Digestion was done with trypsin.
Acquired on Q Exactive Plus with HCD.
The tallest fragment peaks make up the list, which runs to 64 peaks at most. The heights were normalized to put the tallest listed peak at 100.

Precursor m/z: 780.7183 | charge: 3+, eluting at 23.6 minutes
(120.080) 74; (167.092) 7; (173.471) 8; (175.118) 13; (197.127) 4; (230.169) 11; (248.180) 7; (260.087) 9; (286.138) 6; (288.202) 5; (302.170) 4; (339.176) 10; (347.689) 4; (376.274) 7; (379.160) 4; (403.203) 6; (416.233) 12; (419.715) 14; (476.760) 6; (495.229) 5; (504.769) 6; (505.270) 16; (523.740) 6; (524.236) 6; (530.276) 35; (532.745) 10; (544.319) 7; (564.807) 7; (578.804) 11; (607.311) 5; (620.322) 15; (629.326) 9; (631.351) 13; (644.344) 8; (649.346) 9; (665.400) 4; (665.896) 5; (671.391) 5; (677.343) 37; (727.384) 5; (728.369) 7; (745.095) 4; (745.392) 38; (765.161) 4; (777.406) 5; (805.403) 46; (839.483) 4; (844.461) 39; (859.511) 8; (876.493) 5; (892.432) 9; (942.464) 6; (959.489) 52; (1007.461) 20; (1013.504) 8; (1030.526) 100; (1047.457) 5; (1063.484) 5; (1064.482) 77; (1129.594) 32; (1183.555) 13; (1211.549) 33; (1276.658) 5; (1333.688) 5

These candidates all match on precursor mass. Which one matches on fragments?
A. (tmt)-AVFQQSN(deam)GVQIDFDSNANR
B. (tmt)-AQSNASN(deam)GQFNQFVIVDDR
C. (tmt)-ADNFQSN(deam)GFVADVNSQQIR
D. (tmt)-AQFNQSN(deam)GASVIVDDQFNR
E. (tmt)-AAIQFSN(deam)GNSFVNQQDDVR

C, sequence (tmt)-ADNFQSN(deam)GFVADVNSQQIR.

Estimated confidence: confident
Annotation:
120.08: imm(F)
175.12: y1
230.17: whole tag
260.09: int. SN(deam)G
286.14: int. VAD
288.20: y2
416.23: b2
530.28: b3
544.32: y4
631.35: y5
649.35: a4
677.34: b4
727.38: y6-H2O
728.37: y6-NH3
745.39: y6
777.41: a5
805.40: b5
844.46: y7
892.43: b6
942.46: y8-NH3
959.49: y8
1007.46: b7
1013.50: y9-NH3
1030.53: y9
1047.46: b8-NH3
1064.48: b8
1129.59: y10
1183.56: a9
1211.55: b9
1276.66: y11
1333.69: y12